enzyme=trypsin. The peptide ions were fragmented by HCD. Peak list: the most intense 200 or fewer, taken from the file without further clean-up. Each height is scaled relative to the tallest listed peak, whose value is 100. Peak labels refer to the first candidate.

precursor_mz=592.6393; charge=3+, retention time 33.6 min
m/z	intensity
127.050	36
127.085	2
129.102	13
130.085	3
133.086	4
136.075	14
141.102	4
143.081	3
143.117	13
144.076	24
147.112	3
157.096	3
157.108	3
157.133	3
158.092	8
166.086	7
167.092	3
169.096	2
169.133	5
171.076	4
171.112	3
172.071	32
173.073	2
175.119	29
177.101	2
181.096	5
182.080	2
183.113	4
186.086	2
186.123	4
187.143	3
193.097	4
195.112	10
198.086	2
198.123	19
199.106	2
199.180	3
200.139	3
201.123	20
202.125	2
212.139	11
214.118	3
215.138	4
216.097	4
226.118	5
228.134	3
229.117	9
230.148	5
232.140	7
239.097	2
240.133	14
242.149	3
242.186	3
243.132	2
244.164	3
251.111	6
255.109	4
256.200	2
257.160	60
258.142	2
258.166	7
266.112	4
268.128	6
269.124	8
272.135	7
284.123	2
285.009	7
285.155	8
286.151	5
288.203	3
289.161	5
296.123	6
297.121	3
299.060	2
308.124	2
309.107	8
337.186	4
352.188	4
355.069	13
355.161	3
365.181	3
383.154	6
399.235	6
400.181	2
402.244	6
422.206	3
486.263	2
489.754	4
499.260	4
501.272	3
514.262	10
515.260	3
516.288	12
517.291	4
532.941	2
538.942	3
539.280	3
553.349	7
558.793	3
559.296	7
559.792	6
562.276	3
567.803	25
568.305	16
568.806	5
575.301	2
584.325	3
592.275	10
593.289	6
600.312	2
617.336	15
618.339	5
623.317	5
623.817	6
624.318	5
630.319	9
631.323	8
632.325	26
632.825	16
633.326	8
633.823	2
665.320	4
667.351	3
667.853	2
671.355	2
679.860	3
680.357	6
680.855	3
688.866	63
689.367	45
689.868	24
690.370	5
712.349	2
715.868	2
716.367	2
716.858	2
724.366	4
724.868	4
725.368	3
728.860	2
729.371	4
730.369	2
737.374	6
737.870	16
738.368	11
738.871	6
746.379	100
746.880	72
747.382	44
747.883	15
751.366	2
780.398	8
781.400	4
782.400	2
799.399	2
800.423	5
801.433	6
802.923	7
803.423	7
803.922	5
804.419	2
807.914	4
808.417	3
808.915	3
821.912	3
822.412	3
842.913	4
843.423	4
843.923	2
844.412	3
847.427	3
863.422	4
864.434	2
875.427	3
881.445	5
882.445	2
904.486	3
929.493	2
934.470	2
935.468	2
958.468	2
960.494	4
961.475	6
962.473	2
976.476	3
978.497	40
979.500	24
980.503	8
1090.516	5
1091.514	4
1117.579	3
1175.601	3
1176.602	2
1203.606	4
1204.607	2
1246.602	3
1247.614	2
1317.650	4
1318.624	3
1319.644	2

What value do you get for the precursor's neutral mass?
Result 1774.896 Da; calc: (m/z − 1.00728) × 3.

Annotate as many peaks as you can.
136.08 imm. Y; 144.08 a1; 157.11 y1-H2O; 158.09 y1-NH3; 171.11 PT-CO internal; 172.07 b1; 173.07 b1+i; 175.12 y1; 181.10 PT-H2O internal; 198.09 TN-H2O internal; 199.11 PT internal; 200.14 NL-CO internal; 201.12 LD-CO internal; 202.13 LD-CO internal+i; 215.14 IE-CO internal; 216.10 TN internal; 228.13 NL internal; 229.12 LD internal; 243.13 IE internal; 257.16 a2; 258.17 a2+i; 268.13 b2-NH3; 272.14 y2-NH3; 285.16 b2; 286.15 ER internal; 289.16 y2; 383.15 b3-NH3; 399.24 IER internal; 400.18 b3; 402.24 y3; 489.75 y8^2; 499.26 y4-NH3; 514.26 DIER internal; 516.29 y4; 517.29 y4+i; 558.79 y9-H2O^2; 567.80 y9^2; 568.31 y9^2+i; 568.81 y9^2+2i; 600.31 y5-NH3; 617.34 y5; 618.34 y5+i; 623.32 y10-H2O^2; 623.82 y10-NH3^2; 624.32 y10-NH3^2+i; 632.33 y10^2; 632.83 y10^2+i; 633.33 y10^2+2i; 633.82 y10^2+3i; 679.86 y11-H2O^2; 680.36 y11-NH3^2; 680.86 y11-NH3^2+i; 688.87 y11^2; 689.37 y11^2+i; 689.87 y11^2+2i; 690.37 y11^2+3i; 737.37 y12-H2O^2; 737.87 y12-NH3^2; 738.37 y12-NH3^2+i; 738.87 y12-NH3^2+2i; 746.38 y12^2; 746.88 y12^2+i; 747.38 y12^2+2i; 747.88 y12^2+3i; 780.40 y6; 781.40 y6+i; 782.40 y6+2i; 802.92 y13^2; 803.42 y13^2+i; 803.92 y13^2+2i; 804.42 y13^2+3i; 881.45 y7; 882.45 y7+i; 960.49 y8-H2O; 961.48 y8-NH3; 962.47 y8-NH3+i; 978.50 y8; 979.50 y8+i; 980.50 y8+2i; 1117.58 y9-NH3

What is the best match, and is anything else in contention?
(+57.02)-NLDIERPTYTNLNR
Confidence in the match: very likely, 85%

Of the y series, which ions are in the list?
y1, y2, y3, y4, y5, y6, y7, y8, y9, y10, y11, y12 and y13.

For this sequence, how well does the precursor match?
-0.1 ppm, based on a calculated m/z of 592.6393.

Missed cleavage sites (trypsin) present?
None present.